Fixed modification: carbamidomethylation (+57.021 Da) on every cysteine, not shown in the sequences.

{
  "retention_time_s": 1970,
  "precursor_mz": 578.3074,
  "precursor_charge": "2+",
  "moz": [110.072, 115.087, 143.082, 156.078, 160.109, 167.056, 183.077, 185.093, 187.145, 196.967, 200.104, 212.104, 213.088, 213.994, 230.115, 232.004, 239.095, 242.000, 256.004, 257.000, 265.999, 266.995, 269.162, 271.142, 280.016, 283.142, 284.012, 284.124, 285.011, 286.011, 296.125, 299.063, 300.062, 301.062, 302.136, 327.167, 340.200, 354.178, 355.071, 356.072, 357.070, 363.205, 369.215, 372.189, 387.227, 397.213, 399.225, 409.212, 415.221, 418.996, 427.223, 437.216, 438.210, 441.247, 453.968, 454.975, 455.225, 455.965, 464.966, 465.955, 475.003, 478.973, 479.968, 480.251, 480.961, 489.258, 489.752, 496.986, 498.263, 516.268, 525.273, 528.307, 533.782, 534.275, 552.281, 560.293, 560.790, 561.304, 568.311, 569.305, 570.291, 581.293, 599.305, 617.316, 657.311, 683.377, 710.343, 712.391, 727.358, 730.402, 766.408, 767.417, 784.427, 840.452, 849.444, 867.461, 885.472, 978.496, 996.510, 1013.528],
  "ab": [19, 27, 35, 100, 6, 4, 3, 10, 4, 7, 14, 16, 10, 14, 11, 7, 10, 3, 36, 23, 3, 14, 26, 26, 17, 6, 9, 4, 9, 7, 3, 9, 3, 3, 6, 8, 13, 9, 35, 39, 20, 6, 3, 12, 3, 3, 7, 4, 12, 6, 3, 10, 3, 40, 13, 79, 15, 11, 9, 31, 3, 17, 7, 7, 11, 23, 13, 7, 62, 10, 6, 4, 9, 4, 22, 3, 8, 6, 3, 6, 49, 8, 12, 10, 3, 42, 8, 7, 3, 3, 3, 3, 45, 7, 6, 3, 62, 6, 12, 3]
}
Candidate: AAQTTIETAIH
Match probability: 99%
Competing matches: nothing close
Molecular formula: C49H82N14O18
Calculated mass: 1154.5932 Da
Precursor mass error: +6.1 ppm
Bonds covered: 9 of 10
From protein: Protein furry homolog-like (FRYL, O94915)
Species: Homo sapiens
Precursor neutral mass: 1154.600 Da
Stretches of unproven order: none
Annotated peaks: 110.072 H immonium | 115.087 a2 | 143.082 b2 | 156.078 y1 | 200.104 int(AQ) | 212.104 int(QT-H2O) | 230.115 int(QT) | 269.162 y2 | 271.142 b3 | 284.124 int(ETA-H2O) | 302.136 int(ETA) | 340.200 y3 | 354.178 b4-H2O | 372.189 b4 | 415.221 int(IETA) | 441.247 y4 | 455.225 b5-H2O | 498.263 y9-H2O(2+) | 533.782 y10-H2O(2+) | 534.275 y10-NH3(2+) | 552.281 y5-H2O | 568.311 b6-H2O | 569.305 parent-H2O(2+) | 570.291 y5 | 683.377 y6 | 766.408 y7-H2O | 784.427 y7 | 867.461 y8-H2O | 885.472 y8 | 996.510 y9-NH3 | 1013.528 y9

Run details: Sample: Homo sapiens. Precursor fragmentation: HCD.